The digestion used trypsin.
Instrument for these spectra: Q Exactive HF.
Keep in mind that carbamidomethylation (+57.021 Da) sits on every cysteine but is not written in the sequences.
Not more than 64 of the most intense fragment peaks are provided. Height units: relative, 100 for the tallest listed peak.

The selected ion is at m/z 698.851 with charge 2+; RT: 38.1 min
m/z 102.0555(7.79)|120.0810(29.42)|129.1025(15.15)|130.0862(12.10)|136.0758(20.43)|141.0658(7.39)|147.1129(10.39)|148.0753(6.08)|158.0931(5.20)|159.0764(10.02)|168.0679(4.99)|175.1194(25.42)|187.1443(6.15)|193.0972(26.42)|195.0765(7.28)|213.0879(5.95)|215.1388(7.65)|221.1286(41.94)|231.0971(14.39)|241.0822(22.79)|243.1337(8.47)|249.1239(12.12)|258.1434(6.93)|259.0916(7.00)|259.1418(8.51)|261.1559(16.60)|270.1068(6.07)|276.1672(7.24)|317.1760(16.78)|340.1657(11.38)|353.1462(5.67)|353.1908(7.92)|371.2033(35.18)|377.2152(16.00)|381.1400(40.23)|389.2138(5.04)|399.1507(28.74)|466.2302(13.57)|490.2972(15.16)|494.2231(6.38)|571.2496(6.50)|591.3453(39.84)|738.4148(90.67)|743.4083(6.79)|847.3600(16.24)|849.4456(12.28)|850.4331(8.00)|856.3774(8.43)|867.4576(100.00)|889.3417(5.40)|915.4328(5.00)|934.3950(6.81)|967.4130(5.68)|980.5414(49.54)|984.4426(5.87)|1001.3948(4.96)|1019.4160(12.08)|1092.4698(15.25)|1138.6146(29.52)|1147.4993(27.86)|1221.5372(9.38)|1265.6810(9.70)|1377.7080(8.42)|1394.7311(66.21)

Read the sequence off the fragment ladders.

Precursor at m/z 698.851 and 2+, hence neutral mass 1395.687 Da.

y ladder, starting at 19.018 for water plus a proton, read from the C-terminus:
y1 175.1194: +156.1016 = R
y2 276.1672: +101.0478 = T
y3 377.2152: +101.0480 = T
y4 490.2972: +113.0820 = L/I
y5 591.3453: +101.0481 = T
y6 738.4148: +147.0695 = F
y7 867.4576: +129.0428 = E
y8 980.5414: +113.0838 = L/I
y10 1138.6146: +158.0732 = perhaps A + S, or G + T (order unknown)
From: last y ion; to: whole peptide (MH+); difference: 258.08 = a gap consistent with E + E

So far the sequence reads [258.08][158.0732]LEFTLTTR, with masses in place of the unread parts. Mass does not tell L from I, so L stands for either.

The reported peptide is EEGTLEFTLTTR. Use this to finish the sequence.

258.08 Da is EE, whose residues add up to 258.085.
158.0732 Da is GT, whose residues add up to 158.069.
Whole peptide: calculated 1395.688 Da, measured 1395.687.

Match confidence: confident
Marked peaks: 102.0555 a1; 120.0810 immonium F; 141.0658 int GT-18; 158.0931 y1-17; 159.0764 int GT; 175.1194 y1; 187.1443 int TL-28; 215.1388 int TL; 221.1286 int FT-28; 231.0971 a2; 241.0822 b2-18; 243.1337 int LE; 249.1239 int FT; 259.0916 b2; 259.1418 y2-17; 276.1672 y2; 377.2152 y3; 399.1507 b4-18; 490.2972 y4; 591.3453 y5; 738.4148 y6; 849.4456 y7-18; 850.4331 y7-17; 867.4576 y7; 980.5414 y8; 1138.6146 y10